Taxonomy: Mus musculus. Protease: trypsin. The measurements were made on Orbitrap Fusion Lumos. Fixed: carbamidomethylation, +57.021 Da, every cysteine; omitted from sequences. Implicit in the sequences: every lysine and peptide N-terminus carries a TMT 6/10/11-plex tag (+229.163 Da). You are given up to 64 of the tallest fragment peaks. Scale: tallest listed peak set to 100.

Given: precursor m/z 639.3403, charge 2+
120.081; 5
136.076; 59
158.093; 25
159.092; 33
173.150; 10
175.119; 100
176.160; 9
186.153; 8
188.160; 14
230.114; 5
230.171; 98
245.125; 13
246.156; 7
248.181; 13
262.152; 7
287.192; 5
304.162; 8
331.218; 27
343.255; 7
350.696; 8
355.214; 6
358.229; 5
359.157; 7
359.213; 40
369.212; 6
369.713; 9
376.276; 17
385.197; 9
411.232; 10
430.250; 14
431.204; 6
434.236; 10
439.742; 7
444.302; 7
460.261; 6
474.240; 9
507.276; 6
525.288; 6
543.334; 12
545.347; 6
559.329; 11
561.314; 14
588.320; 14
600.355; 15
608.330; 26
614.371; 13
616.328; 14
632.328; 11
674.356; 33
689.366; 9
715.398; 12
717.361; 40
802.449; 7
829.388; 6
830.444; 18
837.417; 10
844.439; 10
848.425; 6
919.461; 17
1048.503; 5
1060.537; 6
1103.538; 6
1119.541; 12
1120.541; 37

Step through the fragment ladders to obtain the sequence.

Precursor: m/z 639.3403; charge: 2+; neutral mass: 1276.666 Da.

y series, reading in from the C-terminus, initial value water plus a proton (19.018):
y1 175.119: +156.101 = R
y2 262.152: +87.033 = S
y4 434.236: +172.084 = perhaps A + T (order unknown)
y ion 848.425: +414.189 = a gap, left open
y ion 919.461: +71.036 = A
Remaining mass between the last y ion and MH+: 358.21 = E with the terminal +229.16

b-ion ladder, read starting at the N-terminus, from a single proton (1.007):
b1 359.213: +358.206 = E with the terminal +229.16
b2 430.250: +71.037 = A
b3 616.328: +186.078 = W
b4 715.398: +99.070 = V
b5 844.439: +129.041 = E

The steps fix EAWVE[172.084]SR, where a mass stands for residues that they leave open.

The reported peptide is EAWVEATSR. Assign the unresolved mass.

AT weighs 172.085, for the gap of 172.084.
Total: 1276.661 Da calculated, 1276.666 Da from the precursor.

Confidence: very likely
Matched peaks: y1 175.119, y2 262.152, y4 434.236, y7 848.425, y8 919.461, b1 359.213, b2 430.250, b3 616.328, b4 715.398, b5 844.439, y1-NH3 158.093, y2-NH3 245.125, a1 331.218, Imm-W 159.092, cleaved tag 230.171
Probable co-eluting peptide: ETQELWSR/2 at m/z 639.34, with b2 460.261, y4 561.314, b3 588.320, b4 717.361, b5 830.444